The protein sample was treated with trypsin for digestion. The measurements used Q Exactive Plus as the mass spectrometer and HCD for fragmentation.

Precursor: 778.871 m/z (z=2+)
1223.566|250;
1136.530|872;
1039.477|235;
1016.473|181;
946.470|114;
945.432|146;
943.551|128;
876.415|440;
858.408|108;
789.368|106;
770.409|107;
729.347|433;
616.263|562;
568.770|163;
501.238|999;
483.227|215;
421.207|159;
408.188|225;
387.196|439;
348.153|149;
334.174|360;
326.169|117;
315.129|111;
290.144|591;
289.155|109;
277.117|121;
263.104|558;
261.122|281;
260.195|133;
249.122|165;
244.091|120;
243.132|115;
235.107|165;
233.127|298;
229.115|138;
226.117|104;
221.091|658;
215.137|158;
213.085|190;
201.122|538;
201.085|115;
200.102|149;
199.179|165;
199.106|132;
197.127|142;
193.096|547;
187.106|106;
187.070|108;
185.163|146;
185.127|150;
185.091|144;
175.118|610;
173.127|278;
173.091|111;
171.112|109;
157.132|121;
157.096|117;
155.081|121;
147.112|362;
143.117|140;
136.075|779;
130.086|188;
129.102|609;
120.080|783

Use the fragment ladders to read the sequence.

For the precursor at m/z 778.871 in charge state 2+, the neutral mass is 1555.727 Da.

Stepping through the y ions from the C-terminus, beginning from water plus a proton (19.018):
y1 175.118: +156.100 = R
y2 290.144: +115.026 = D
y3 387.196: +97.052 = P
y4 501.238: +114.042 = N
y5 616.263: +115.025 = perhaps D
y6 729.347: +113.084 = L/I
y7 876.415: +147.068 = F
y8 1039.477: +163.062 = Y
y9 1136.530: +97.053 = P
y10 1223.566: +87.036 = S
Beyond the last y ion, up to the whole peptide (MH+): 333.17 = a gap, left open

b ions read from the N-terminal end; the starting point is a proton (1.007):
b2 221.091: +220.084 = tentatively G + Y, order unknown
b3 334.174: +113.083 = L/I
b4 421.207: +87.033 = S

So far the sequence reads <220.084>LSPYFL<115.025>NPDR, with masses in place of the unread parts. Each L may be isoleucine.

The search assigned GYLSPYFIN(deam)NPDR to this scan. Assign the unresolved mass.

- GY: calculated 220.085, observed 220.084
- N(deam): calculated 115.027, observed 115.025
Its calculated mass is 1555.731 Da, and the precursor gives 1555.727.

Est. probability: 95%
Peak annotations: 120.08 imm. F, 136.08 imm. Y, 157.10 internal-SP-CO, 173.13 internal-LS-CO, 175.12 y1, 185.09 internal-SP, 193.10 a2, 201.12 internal-LS, 213.09 internal-PD, 221.09 b2, 229.12 internal-IN(deam), 233.13 internal-PY-CO, 261.12 internal-PY, 290.14 y2, 334.17 b3, 348.15 internal-SPY, 387.20 y3, 408.19 internal-PYF, 421.21 b4, 483.23 y4-H2O, 501.24 y4, 568.77 y9²⁺, 616.26 y5, 729.35 y6, 858.41 y7-H2O, 876.42 y7, 1039.48 y8, 1136.53 y9, 1223.57 y10